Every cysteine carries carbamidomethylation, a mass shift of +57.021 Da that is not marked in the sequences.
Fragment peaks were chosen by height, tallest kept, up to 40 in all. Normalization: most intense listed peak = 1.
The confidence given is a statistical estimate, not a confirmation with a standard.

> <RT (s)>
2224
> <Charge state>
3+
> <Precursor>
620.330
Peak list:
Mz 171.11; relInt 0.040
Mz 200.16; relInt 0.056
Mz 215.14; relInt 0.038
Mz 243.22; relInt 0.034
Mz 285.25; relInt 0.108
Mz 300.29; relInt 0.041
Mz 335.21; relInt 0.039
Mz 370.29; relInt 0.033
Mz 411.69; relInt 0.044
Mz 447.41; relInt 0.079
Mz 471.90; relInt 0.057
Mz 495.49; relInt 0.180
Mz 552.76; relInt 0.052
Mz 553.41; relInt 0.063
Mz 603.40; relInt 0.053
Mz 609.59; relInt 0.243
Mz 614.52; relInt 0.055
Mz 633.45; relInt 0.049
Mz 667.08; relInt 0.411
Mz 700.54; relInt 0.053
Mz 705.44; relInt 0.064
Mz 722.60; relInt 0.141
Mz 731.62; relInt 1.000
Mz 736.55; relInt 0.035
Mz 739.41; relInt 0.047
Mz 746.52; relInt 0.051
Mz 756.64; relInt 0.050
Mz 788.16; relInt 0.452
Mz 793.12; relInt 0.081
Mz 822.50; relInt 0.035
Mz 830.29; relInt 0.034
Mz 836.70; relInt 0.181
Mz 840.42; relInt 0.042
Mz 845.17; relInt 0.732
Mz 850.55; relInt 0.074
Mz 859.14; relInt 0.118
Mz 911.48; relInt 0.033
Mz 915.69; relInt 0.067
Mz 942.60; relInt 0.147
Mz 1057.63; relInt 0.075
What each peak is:
y9^2: 495.49
y10^2 +D: 552.76
y11^2 +L: 609.59
y12^2 +D: 667.08
y13^2 +E: 731.62
y14^2 +I: 788.16
y15^2 +N: 845.17
b2 +GI: 171.11
b3 +N: 285.25
y13-H2O^2: 722.60
a4: 370.29
Putative peptide: GINIEDLDQAVRGGVFR
Estimated probability: 90%
Mods: none; Molecular formula: C80H131N25O26; Calculated monoisotopic mass: 1857.9697 Da; Bond coverage: 7 of 16; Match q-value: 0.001; Precursor neutral mass: 1857.968 Da

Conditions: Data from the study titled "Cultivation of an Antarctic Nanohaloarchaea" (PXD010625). Sample conditions: run type: fraction series; organism: Candidatus Nanohaloarchaeum antarcticus with Halorubrum lacusprofundi (enrichment co-culture); material: cells (whole cell protein extract); extract: SDS-PAGE gel slice, in-gel trypsin digest; fraction: gel slice below 52 kDa. The digesting enzyme was trypsin. The mass spectrometer was Orbitrap Fusion Lumos. Fragment masses are of low resolution, good to about 0.5 m/z.